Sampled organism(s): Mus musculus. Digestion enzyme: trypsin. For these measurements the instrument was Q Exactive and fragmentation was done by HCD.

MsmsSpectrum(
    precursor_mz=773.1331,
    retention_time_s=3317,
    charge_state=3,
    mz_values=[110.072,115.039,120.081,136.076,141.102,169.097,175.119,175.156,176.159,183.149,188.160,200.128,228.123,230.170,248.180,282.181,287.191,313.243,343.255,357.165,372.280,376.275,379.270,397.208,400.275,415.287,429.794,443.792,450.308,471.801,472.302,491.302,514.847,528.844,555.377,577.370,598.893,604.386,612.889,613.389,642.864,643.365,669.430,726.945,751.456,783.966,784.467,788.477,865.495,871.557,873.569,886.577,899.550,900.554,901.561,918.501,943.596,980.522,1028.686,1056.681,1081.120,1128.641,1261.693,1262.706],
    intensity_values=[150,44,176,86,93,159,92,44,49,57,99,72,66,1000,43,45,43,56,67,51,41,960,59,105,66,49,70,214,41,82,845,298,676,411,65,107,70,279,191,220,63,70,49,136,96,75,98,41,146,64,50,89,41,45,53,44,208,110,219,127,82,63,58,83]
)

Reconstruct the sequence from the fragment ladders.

Precursor record: m/z 773.1331 | charge 3+ | neutral mass 2316.377 Da.

y-ion series, C-terminus onward, starting at 19.018 (water plus a proton):
y1 376.275: +357.257 = K(+229.16)
y2 491.302: +115.027 = D
y3 604.386: +113.084 = L/I
y4 751.456: +147.070 = F
y5 865.495: +114.039 = N
y6 980.522: +115.027 = D
y ion 1261.693: +281.171 = a gap of unknown composition
The gap from the last y ion to the whole peptide (MH+) is 1055.69, which corresponds to a gap of unknown composition

Take a proton (1.007) as the start and read the b series from the N-terminus:
b1 287.191: +286.184 = G with the terminal +229.16
b2 400.275: +113.084 = L/I
b4 886.577: +486.302 = a gap, perhaps E + K(+229.16)
b5 943.596: +57.019 = G
b6 1056.681: +113.085 = L/I

Result: [+229.1629]-GL[486.302]GL[281.171]DNFLDK[+229.1629], incomplete where a mass is shown. L is written for L/I.

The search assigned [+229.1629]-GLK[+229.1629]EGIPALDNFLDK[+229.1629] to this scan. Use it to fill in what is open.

486.302: K[+229.1629]E, 486.300 by calculation
281.171: PAL, 281.174 by calculation
Total: 2316.366 Da calculated, 2316.377 Da from the precursor.

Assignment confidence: 99%
Marked peaks: 230.17 -> cleaved tag, 376.28 -> y1, 472.30 -> b5^2+, 528.84 -> b6^2+, 491.30 -> y2, 604.39 -> y3, 613.39 -> b8^2+ iso1, 1028.69 -> a6, 443.79 -> b4^2+, 943.60 -> b5, 612.89 -> b8^2+, 120.08 -> imm F, 169.10 -> internal-PA, 865.50 -> y5, 726.95 -> b10^2+, 1056.68 -> b6, 980.52 -> y6, 577.37 -> b7^2+, 397.21 -> internal-EGIP, 784.47 -> b11^2+ iso1, 751.46 -> y4, 141.10 -> internal-PA-CO, 886.58 -> b4, 1262.71 -> y9 iso1, 783.97 -> b11^2+, 400.28 -> b2, 379.27 -> b3^2+, 1261.69 -> y9, 669.43 -> b9^2+, 282.18 -> internal-IPA, 287.19 -> b1, 372.28 -> a2